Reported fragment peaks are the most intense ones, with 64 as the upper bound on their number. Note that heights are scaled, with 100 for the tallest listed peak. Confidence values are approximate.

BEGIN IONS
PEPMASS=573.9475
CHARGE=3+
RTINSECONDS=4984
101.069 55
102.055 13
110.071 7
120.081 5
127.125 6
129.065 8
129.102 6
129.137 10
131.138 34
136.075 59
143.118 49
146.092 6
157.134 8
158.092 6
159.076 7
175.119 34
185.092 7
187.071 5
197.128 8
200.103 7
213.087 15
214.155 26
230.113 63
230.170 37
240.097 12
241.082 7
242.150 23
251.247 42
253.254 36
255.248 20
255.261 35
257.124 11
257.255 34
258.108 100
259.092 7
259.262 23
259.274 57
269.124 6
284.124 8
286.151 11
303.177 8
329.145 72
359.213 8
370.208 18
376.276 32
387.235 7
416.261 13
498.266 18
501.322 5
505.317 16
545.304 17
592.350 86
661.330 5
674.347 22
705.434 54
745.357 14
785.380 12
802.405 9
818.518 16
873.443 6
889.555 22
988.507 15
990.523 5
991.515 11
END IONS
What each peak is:
175.119	y1
303.177	y2
416.261	y3
545.304	y4
674.347	y5
802.405	y6
873.443	y7
242.150	b2
370.208	b3
498.266	b4
661.330	b5
158.092	y1-NH3
286.151	y2-NH3
785.380	y6-NH3
143.118	a1
214.155	a2
258.108	ADA internal
329.145	AQE internal
102.055	imm. E
136.075	imm. Y
Matches:
#1 (cam)-LAQQYADAQEEIQR, probability 75%

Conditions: The sample under study is from Mytilus galloprovincialis. Mediterranean mussels were challenged with waterborne Vibrio splendidus for 24 hours and hemolymph proteomes were compared with unchallenged controls. Hemocytes and serum were analysed separately, each as a TMT 10-plex of 5 control and 5 infected pools, fractionated into 8 high-pH fractions. Conditions of this sample: run type: fraction series; material: hemocytes; tmt mix: 5 control and 5 Vibrio splendidus infected pools; fraction: high pH fraction 1. Enzyme: trypsin. Acquisition instrument: LTQ Orbitrap Elite.